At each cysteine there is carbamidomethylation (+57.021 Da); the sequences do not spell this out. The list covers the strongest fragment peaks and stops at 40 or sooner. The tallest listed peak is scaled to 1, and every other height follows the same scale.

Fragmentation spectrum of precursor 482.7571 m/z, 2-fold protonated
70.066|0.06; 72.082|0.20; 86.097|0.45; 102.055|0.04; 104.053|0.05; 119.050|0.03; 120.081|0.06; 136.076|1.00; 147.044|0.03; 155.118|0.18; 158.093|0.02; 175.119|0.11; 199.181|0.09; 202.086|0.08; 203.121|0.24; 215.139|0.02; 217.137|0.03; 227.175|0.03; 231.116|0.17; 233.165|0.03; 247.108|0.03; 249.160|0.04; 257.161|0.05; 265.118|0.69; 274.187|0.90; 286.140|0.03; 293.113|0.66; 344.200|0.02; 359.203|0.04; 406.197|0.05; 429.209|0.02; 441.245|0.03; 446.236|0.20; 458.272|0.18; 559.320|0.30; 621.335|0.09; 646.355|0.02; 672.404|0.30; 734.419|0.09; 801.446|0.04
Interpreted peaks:
175.119 → y1
274.187 → y2
446.236 → y4
559.320 → y5
672.404 → y6
801.446 → y7
293.113 → b2
406.197 → b3
158.093 → y1-NH3
257.161 → y2-NH3
429.209 → y4-NH3
265.118 → a2
199.181 → internal II-CO
227.175 → internal II
286.140 → internal IGD
72.082 → Imm-V
86.097 → Imm-L/I
102.055 → Imm-E
136.076 → Imm-Y
Top candidate: YEIIGDVR (very strong, 99%)
PTMs: none; Precursor error: -3.0 ppm; Share of listed intensity explained: 77%; Backbone bonds with an ion: 6 of 7; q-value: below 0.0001; From protein: Alanine--glyoxylate aminotransferase 2, mitochondrial (LOC127370292, A0A8C4HAX1); Species: Dicentrarchus labrax; Measured neutral mass: 963.500 Da; Order not shown by the fragments: G5-D6
Apparently also in the isolation window: VMLYPSRV [z=2] - b2 231.116, b3 344.200, y4 458.272, y5 621.335, y6 734.419

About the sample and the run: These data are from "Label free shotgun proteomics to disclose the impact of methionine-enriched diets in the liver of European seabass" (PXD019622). The sample material stems from Dicentrarchus labrax. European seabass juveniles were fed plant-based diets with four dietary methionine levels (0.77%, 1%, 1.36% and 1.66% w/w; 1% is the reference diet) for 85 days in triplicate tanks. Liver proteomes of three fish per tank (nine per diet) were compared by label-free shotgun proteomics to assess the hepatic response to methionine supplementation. Conditions of this sample: material: liver; time: 85 days of feeding. The protein sample was treated with trypsin for digestion. Measurements were performed with Q Exactive as the instrument.